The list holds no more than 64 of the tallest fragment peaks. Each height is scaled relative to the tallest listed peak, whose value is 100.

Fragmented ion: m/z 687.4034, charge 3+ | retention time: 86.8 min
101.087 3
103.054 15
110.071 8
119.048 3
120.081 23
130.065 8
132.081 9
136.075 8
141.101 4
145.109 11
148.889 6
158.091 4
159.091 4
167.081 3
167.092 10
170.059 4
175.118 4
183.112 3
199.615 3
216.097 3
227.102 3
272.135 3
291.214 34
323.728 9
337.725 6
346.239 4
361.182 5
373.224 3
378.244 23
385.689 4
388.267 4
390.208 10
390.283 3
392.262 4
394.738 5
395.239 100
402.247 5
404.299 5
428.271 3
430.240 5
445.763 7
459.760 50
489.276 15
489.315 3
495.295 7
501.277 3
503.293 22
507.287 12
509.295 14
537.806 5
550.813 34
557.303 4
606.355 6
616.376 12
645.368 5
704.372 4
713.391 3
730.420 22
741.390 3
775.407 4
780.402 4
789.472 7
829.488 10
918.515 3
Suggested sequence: [+144.1021]-TK[+144.1021]GVDEVTIVNILTNR, probability 0.99
Calculated mass: 2059.1881 Da
Precursor error: +0.1 ppm
Matched intensity: 50%
Bonds covered: 10 of 15
Protein match: Annexin A2 (ANXA2, P07355)
Position in protein: 48-63
Order taken from the database: T1-V4, T8-I9, T14-N15
Fragment matches:
y1 175.12
y3 390.21
y4 503.29
y5 616.38
y6 730.42
y7 829.49
b4^2+ 337.73
b5 789.47
b5^2+ 395.24
b6 918.52
b6^2+ 459.76
b7^2+ 509.30
y1-NH3 158.09
y2-NH3 272.14
y6-NH3 713.39
b8-H2O^2+ 550.81
TN internal 216.10
tag ion 145.11

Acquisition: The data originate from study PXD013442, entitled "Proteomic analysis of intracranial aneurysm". The sample was prepared from Homo sapiens. Sample details: material: brain vessel tissue; groups in itraq mix: control and three intracranial aneurysm subgroups (pooled). Proteins were digested with trypsin. For these measurements the instrument was LTQ Orbitrap and fragmentation was done by HCD.